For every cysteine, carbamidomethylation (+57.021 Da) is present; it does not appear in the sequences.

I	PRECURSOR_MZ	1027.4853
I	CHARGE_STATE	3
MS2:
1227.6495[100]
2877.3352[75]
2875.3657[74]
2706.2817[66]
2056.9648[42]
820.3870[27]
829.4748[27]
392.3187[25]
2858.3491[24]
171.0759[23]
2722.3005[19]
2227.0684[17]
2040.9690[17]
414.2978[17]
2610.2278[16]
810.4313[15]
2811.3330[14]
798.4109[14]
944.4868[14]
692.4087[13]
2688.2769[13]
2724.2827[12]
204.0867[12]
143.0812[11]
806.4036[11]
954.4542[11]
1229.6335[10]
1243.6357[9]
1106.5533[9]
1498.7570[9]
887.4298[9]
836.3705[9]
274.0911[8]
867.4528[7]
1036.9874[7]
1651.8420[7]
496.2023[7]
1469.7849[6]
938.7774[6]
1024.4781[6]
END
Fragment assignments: y6 = 692.4087; y7 = 829.4748; y8 = 944.4868; y11 = 1227.6495; y14 = 1498.7570; y15++ = 798.4109; y20 = 2056.9648; y22 = 2227.0684; y27 = 2706.2817; b11 = 1024.4781; y27-H2O = 2688.2769; y29-H2O = 2858.3491; b9-H2O = 836.3705; internal-P(+15.99)G-CO = 143.0812; internal-P(+15.99)G = 171.0759
Proposed peptides:
* GFP(+15.99)GPP(+15.99)GPDGLP(+15.99)GSM(+15.99)GPP(+15.99)GTPSVDHGFLVTR	very low
* GFP(+15.99)GPP(+15.99)GPDGLP(+15.99)GSMGP(+15.99)P(+15.99)GTPSVDHGFLVTR	very low

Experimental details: The sample originates from Homo sapiens. FFPE kidney sections on PEN slides, deparaffinized; glomeruli laser-microdissected; proteins extracted by heating at 98°C in Tris/zwittergent, reduced with TCEP, alkylated with iodoacetamide, digested with trypsin/LysC; label-free LC-MS/MS on Q Exactive. For digestion, trypsin was used. Mass spectrometer: Q Exactive.